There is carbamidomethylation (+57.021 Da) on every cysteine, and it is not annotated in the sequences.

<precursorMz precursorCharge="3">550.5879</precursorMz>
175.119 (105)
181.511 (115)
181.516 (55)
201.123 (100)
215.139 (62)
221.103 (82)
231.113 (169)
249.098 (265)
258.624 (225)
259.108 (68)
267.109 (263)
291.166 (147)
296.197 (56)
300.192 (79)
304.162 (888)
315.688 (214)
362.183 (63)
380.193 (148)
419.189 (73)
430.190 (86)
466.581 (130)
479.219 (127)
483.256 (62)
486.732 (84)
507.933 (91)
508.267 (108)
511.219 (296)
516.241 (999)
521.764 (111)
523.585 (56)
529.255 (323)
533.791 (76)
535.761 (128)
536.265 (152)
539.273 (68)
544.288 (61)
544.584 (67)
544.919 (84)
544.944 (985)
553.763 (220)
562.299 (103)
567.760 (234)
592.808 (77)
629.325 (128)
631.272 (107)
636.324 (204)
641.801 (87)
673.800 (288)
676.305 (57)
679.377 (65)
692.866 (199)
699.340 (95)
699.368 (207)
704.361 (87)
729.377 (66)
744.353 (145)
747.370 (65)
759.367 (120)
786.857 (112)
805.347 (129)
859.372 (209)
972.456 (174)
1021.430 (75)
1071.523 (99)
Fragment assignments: y1 +R (175.12), y2 +E (304.16), y3 +D (419.19), y5 +LP (629.33), y6 +D (744.35), b2 +(pyro)-QF (259.11), b4 +EK (516.24), b4++ (258.62), b5 +D (631.27), b6 +K (759.37), b8 +M(ox)D (1021.43), b8++ (511.22), b9++ +L (567.76), b11++ +PD (673.80), a2 (231.11), prec-CH4SO+++ (529.26), prec-H2O+++ (544.58), prec-H2O+++ 13C (544.92)
Peptide: (pyro)-QFEKDKM(ox)DLPDER
ID confidence: 0.99
Next best: n/a
Chemical formula: C70H108N18O26S; Backbone bonds with an ion: 10 of 12; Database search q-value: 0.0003; Measured neutral mass: 1648.742 Da; Residues the ladder does not order: Q1-F2, E3-K4

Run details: Source species: Chlamydomonas reinhardtii. Conditions of this sample: strain: CC-4422 (dhc1b-3, mt+); genotype: dhc1b-3 temperature-sensitive dynein-2 heavy chain mutant; material: cilia; treatment: 34 °C for 10 hours, in situ DSSO cross-linking; medium: Tris-acetate-phosphate (TAP); extract: DSSO cross-linked peptides, size exclusion chromatography fraction; fraction: SEC B12. Proteins were subjected to digestion with trypsin. Instrument: Orbitrap Eclipse.